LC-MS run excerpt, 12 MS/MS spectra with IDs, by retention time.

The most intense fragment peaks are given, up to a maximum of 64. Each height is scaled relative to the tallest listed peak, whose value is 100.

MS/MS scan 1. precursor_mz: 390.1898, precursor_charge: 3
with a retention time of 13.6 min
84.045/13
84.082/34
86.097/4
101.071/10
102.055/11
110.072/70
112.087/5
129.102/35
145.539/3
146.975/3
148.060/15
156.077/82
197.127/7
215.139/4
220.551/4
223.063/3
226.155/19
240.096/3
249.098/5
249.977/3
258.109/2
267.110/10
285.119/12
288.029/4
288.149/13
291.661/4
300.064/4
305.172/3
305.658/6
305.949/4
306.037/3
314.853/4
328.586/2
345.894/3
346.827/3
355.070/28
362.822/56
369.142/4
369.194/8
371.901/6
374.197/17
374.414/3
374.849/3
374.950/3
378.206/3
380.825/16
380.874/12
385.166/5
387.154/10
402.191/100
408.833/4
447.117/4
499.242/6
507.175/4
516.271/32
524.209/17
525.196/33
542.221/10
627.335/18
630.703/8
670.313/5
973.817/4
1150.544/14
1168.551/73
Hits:
1) RMNPKQEEH, probability 0.99
Bond coverage: 7 of 8 | Precursor neutral mass: 1167.548 Da | Order not fixed by the main ion series: R1-M2
Marked peaks: 402.19: b3; 156.08: y1; 1168.55: precursor; 110.07: imm. H; 84.08: imm. K-17; 525.20: y4-17; 226.16: internal PK; 627.34: b5; 524.21: y4-18; 374.20: a3; 84.05: imm. E-18; 288.15: b2; 285.12: y2; 102.06: imm. E; 101.07: imm. Q; 542.22: y4; 267.11: y2-18; 387.15: internal QEE; 369.19: b6-18^2; 499.24: b4; 305.66: b5-17^2; 385.17: b3-17; 670.31: y5; 112.09: imm. R-17; 369.14: internal QEE-18; 240.10: internal QE-18; 305.17: b5-18^2; 378.21: b6^2; 258.11: internal QE

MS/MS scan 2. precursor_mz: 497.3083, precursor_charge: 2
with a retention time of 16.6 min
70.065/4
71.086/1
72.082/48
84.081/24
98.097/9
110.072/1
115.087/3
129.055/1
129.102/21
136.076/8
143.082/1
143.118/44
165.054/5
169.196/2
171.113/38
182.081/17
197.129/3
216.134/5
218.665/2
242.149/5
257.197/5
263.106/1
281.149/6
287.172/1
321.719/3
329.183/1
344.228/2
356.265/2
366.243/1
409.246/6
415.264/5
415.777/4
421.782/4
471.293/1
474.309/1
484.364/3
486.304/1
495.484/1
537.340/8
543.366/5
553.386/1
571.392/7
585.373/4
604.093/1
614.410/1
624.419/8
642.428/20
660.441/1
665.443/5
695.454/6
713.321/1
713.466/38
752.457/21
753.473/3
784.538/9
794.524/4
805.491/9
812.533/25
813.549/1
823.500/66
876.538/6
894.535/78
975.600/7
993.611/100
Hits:
1) VAASKKKVY, probability 0.99
Bond coverage: 8 of 8 | Precursor neutral mass: 992.602 Da | Order not fixed by the main ion series: none
Marked peaks: 993.61: precursor; 894.54: y8; 823.50: y7; 72.08: imm. V; 143.12: a2; 713.47: b7; 171.11: b2; 812.53: b8; 84.08: imm. K-17; 752.46: y6; 182.08: y1; 805.49: y7-18; 784.54: a8; 136.08: imm. Y; 537.34: y4; 695.45: b7-18; 876.54: y8-18; 281.15: y2; 409.25: y3; 216.13: internal SK; 665.44: y5; 415.26: internal ASKK; 257.20: internal KK; 242.15: b3; 585.37: b6; 794.52: b8-18; 484.36: internal KKKV; 115.09: internal AA-28; 356.27: internal KKV; 344.23: internal SKK; 329.18: b4; 287.17: internal ASK; 143.08: internal AA

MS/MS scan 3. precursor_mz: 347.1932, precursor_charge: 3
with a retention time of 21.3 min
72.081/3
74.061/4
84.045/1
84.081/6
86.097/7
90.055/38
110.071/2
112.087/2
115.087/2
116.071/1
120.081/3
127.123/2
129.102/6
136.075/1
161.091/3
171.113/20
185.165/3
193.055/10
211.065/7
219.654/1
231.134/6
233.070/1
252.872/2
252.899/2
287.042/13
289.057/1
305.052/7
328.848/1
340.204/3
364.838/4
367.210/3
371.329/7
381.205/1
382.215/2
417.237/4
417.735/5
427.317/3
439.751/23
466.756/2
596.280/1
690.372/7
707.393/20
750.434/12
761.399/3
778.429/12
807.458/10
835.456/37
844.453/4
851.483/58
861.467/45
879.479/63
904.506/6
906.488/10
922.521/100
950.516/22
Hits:
1) APRRPEATAA, probability 0.90
Bond coverage: 4 of 9 | Precursor neutral mass: 1038.558 Da | Order not fixed by the main ion series: A1-E6
Marked peaks: 922.52: a9; 879.48: b8; 851.48: a8; 861.47: b8-18; 90.06: y1; 950.52: b9; 707.39: b6; 778.43: b7; 750.43: a7; 690.37: b6-17; 74.06: imm. T; 161.09: y2; 761.40: b7-17; 466.76: b9-18^2; 112.09: imm. R-17; 381.21: b7-17^2; 84.05: imm. E-18

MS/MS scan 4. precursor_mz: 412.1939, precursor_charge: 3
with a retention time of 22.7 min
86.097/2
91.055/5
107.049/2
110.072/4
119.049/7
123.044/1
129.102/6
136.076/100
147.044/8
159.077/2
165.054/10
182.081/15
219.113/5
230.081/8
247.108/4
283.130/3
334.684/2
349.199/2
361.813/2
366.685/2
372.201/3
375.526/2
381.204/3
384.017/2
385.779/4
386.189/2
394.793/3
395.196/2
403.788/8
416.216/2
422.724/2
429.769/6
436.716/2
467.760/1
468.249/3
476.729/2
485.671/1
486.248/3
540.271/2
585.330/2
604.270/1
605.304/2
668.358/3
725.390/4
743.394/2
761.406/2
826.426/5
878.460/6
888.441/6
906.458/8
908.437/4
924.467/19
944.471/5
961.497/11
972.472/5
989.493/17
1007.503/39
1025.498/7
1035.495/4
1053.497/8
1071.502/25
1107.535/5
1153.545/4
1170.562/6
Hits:
1) YM[Oxidation]YRHKGTY, probability 0.99
Bond coverage: 7 of 8 | Precursor neutral mass: 1233.560 Da | Order not fixed by the main ion series: K6-G7
Marked peaks: 136.08: imm. Y; 1007.50: y8-64; 1071.50: y8; 924.47: y7; 989.49: b8-64; 182.08: y1; 906.46: y7-18; 1053.50: b8; 1025.50: a8; 247.11: b2-64; 110.07: imm. H; 1035.50: b8-18; 372.20: y6-18^2; 283.13: y2; 468.25: y4; 381.20: y6^2; 476.73: b7^2; 585.33: internal YRHK; 743.39: y6-18; 605.30: y5; 761.41: y6; 159.08: internal GT; 604.27: internal M[Oxidation]YRH

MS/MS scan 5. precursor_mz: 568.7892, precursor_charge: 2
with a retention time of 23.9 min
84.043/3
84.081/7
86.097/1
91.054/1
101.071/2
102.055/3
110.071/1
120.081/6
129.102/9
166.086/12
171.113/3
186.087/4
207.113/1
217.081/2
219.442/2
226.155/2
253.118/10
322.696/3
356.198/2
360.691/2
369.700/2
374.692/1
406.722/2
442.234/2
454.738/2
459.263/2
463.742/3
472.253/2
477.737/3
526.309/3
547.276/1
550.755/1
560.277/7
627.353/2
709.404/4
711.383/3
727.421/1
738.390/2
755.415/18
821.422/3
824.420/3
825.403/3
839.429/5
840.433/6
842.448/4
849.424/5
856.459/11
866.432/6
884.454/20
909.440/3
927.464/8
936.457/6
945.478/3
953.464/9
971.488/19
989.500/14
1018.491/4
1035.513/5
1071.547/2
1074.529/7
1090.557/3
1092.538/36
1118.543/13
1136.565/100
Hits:
1) TPRSKGQESF, probability 0.99
Bond coverage: 6 of 9 | Precursor neutral mass: 1135.564 Da | Order not fixed by the main ion series: P2-S4, K5-G6
Marked peaks: 1136.57: precursor; 884.45: b8; 971.49: b9; 755.42: b7; 166.09: y1; 856.46: a8; 253.12: y2; 953.46: b9-18; 560.28: precursor-17^2; 84.08: imm. K-17; 866.43: b8-18; 120.08: imm. F; 1035.51: y9; 1018.49: y9-17; 477.74: b9-17^2; 102.06: imm. E; 84.04: imm. E-18; 171.11: a2; 526.31: internal PRSKG; 369.70: b7-17^2; 738.39: b7-17; 627.35: b6; 101.07: imm. Q; 442.23: b4; 727.42: a7

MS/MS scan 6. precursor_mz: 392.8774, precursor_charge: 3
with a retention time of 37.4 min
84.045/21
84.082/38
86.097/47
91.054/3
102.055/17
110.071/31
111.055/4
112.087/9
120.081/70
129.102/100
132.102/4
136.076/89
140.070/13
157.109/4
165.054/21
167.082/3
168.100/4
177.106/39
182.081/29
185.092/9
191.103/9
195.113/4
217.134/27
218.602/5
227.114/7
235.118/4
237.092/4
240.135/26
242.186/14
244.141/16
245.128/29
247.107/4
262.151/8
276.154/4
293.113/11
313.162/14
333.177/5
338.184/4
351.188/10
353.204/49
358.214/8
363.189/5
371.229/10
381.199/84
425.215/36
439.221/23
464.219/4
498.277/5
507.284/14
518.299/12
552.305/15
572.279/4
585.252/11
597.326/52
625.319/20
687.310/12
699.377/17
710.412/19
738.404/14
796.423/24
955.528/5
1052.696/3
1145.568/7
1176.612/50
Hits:
1) RSHPFIKEY, probability 0.99
Bond coverage: 6 of 8 | Precursor neutral mass: 1175.610 Da | Order not fixed by the main ion series: R1-S2, K7-E8
Marked peaks: 136.08: imm. Y; 381.20: b3; 120.08: imm. F; 597.33: a5; 1176.61: precursor; 353.20: a3; 86.10: imm. L/I; 84.08: imm. K-17; 110.07: imm. H; 245.13: internal PF; 182.08: y1; 217.13: internal PF-28; 796.42: y6; 439.22: y3; 84.05: imm. E-18; 625.32: b5; 710.41: a6; 102.06: imm. E; 699.38: y5; 244.14: b2; 552.31: y4; 738.40: b6; 313.16: b5^2; 242.19: internal IK; 518.30: internal FIKE; 293.11: y2-18; 371.23: internal IKE; 191.10: b3^2; 112.09: imm. R-17; 358.21: internal PFI; 227.11: b2-17; 363.19: b3-18; 498.28: b8^2; 235.12: internal HP

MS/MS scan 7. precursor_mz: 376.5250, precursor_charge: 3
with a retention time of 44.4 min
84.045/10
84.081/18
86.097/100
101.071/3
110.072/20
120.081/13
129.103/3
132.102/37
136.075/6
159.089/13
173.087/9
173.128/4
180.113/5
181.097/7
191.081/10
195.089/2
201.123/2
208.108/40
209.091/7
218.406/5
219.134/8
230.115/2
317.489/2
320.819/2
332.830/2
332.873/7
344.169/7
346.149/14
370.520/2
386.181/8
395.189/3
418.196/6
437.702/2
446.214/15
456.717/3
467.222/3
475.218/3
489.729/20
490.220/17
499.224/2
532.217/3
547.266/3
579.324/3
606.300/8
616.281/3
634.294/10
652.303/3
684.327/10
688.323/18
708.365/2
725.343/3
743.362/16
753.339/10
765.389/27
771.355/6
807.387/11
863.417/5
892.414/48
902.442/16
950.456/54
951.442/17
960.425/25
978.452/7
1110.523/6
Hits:
1) QPHGERFGSL, probability 0.99
Bond coverage: 6 of 9 | Precursor neutral mass: 1126.553 Da | Order not fixed by the main ion series: Q1-P2, R6-G8
Marked peaks: 86.10: imm. L/I; 892.41: b8-17; 208.11: b2-18; 132.10: y1; 765.39: y7; 110.07: imm. H; 489.73: b9-18^2; 490.22: b9-17^2; 902.44: y8; 446.21: b8-18^2; 346.15: b3-17; 120.08: imm. F; 84.05: imm. E-18; 173.09: b3-18^2; 219.13: y2; 209.09: b2-17; 344.17: b6-18^2; 978.45: b9-18; 418.20: b7-17^2; 532.22: b5-17; 579.32: y5; 101.07: a1; 195.09: internal HG; 708.37: y6; 201.12: y2-18; 370.52: precursor-18^3

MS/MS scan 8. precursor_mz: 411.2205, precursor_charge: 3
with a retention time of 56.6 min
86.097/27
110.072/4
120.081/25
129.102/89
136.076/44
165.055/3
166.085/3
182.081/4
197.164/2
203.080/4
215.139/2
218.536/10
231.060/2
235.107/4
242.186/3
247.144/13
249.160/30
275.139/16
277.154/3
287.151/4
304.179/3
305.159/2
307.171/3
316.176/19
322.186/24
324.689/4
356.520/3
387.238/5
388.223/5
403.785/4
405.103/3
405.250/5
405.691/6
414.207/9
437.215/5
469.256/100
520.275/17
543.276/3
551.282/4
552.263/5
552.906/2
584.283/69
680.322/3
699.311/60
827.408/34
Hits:
1) KYIKDDFRF, probability 0.99
Bond coverage: 6 of 8 | Precursor neutral mass: 1230.640 Da | Order not fixed by the main ion series: K1-I3
Marked peaks: 469.26: y3; 584.28: y4; 699.31: y5; 136.08: imm. Y; 827.41: y6; 249.16: internal YI-28; 86.10: imm. L/I; 120.08: imm. F; 322.19: y2; 316.18: b5-17^2; 520.28: internal YIKD; 275.14: b2-17; 414.21: y6^2; 405.69: y6-17^2; 387.24: b3-18; 405.25: b3; 388.22: b3-17; 324.69: b5^2; 304.18: y2-18; 277.15: internal YI; 166.09: y1; 543.28: y8-18^2; 242.19: internal IK; 305.16: y2-17; 231.06: internal DD

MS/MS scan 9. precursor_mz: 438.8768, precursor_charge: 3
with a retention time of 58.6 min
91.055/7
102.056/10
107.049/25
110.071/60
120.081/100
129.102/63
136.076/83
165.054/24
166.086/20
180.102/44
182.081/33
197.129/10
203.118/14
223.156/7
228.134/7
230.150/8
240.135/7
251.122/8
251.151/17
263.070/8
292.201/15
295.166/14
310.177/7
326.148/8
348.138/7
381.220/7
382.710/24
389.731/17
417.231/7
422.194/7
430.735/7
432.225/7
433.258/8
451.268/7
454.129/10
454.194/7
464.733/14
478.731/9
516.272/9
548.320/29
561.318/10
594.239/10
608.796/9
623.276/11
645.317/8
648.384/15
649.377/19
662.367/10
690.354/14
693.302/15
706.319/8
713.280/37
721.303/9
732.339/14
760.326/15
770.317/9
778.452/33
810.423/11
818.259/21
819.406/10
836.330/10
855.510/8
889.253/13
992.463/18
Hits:
1) LM[Oxidation]DEGAHLHIY, probability 0.95
Bond coverage: 5 of 10 | Precursor neutral mass: 1313.609 Da | Order not fixed by the main ion series: L1-E4, G5-H7
Marked peaks: 136.08: imm. Y; 110.07: imm. H; 182.08: y1; 295.17: y2; 810.42: y7; 102.06: imm. E; 819.41: b8-64; 197.13: b2-64; 770.32: b7; 706.32: b7-64; 432.23: y3

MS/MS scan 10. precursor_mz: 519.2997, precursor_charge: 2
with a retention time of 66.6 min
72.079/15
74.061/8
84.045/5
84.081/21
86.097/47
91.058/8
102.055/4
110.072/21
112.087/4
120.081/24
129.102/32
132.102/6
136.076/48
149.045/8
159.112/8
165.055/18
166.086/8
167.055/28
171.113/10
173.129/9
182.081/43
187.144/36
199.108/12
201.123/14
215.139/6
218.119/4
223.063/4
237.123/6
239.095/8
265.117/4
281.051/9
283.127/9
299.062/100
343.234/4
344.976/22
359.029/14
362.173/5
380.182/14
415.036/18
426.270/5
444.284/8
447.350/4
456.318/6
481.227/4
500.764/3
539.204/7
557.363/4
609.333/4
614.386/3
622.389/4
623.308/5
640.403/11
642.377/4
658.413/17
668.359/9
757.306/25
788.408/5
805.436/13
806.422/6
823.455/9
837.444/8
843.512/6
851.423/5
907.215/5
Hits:
1) TLKLTTPTY, probability 0.99
Bond coverage: 7 of 8 | Precursor neutral mass: 1036.585 Da | Order not fixed by the main ion series: T1-L2
Marked peaks: 136.08: imm. Y; 86.10: imm. L/I; 182.08: y1; 187.14: a2; 84.08: imm. K-17; 658.41: b6; 380.18: y3; 640.40: b6-18; 283.13: y2; 823.46: y7; 74.06: a1; 444.28: internal KLTT; 456.32: b4; 806.42: y7-17; 215.14: b2; 362.17: y3-18; 343.23: b3; 265.12: y2-18; 481.23: y4; 557.36: b5

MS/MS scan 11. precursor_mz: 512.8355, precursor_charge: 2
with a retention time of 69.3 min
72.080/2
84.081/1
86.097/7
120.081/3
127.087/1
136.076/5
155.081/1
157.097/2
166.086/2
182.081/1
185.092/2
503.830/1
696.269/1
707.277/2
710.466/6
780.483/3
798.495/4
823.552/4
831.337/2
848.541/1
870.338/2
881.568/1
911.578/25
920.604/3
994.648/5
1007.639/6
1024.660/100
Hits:
1) SPLGLRRIL, probability 0.90
Bond coverage: 2 of 8 | Precursor neutral mass: 1023.656 Da | Order not fixed by the main ion series: S1-P2, L3-R7
Marked peaks: 1024.66: precursor; 86.10: imm. L/I; 710.47: y6-17; 823.55: y7-17; 780.48: b7; 920.60: y8-17; 185.09: b2; 157.10: a2; 503.83: precursor-18^2

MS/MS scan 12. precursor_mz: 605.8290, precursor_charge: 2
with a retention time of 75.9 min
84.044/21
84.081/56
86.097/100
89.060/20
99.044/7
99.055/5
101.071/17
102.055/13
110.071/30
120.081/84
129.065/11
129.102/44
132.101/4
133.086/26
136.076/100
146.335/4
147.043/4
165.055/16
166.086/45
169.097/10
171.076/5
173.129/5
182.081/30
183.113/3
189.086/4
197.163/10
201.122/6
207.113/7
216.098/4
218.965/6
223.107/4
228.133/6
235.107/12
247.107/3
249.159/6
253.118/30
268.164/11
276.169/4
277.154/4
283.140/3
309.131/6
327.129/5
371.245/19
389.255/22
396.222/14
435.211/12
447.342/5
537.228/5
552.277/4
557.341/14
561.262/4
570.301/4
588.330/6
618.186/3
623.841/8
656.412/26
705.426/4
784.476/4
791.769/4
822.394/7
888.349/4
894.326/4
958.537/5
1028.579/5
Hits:
1) KFLPAVQSSSF, probability 0.99
Bond coverage: 7 of 10 | Precursor neutral mass: 1209.643 Da | Order not fixed by the main ion series: K1-F2, P4-A5
Marked peaks: 86.10: imm. L/I; 120.08: imm. F; 84.08: imm. K-17; 166.09: y1; 253.12: y2; 656.41: b6; 389.26: b3; 84.04: imm. Q-17; 371.25: b3-18; 101.07: imm. Q; 396.22: internal PAVQ; 557.34: b5; 235.11: y2-18; 268.16: internal PAV; 822.39: y8; 537.23: y5-18; 958.54: b9; 276.17: b2; 784.48: b7

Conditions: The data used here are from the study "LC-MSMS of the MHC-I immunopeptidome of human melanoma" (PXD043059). Source organism: Homo sapiens. There was no protease digestion in this experiment. Run on orbitrap.